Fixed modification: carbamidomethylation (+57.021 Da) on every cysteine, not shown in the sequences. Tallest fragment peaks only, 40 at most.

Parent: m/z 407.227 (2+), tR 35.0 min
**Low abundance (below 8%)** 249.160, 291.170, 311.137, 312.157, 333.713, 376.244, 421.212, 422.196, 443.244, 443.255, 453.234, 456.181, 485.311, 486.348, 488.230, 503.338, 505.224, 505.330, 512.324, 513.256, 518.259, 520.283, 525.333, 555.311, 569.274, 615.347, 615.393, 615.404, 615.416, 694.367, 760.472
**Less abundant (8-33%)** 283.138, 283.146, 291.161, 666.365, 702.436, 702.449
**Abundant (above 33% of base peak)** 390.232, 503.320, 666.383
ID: FYLVGSK
Assignment confidence: high, 99%
Modifications: none
Formula: C40H60N8O10
Calculated monoisotopic mass: 812.4432 Da
Bond coverage: 4 of 6
Protein match: GTP-binding protein (NEF87_003528, A0ABY6HUQ5)
Residues the ladder does not order: G5-K7
Peak labels: y3 (291.170) | y4 (390.232) | y5 (503.320) | y6 (666.383) | b2 (311.137) | y5-H2O (485.311) | a2 (283.146)

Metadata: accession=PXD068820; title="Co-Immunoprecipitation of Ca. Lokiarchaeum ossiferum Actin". Sample source (organism): Candidatus Lokiarchaeum ossiferum. Sample conditions: material: formaldehyde-crosslinked cell lysate; treatment: anti-Lokiactin antibody pull-down; extract: immunoprecipitation, on-bead digest. enzyme=trypsin. The instrument in this experiment was timsTOF HT.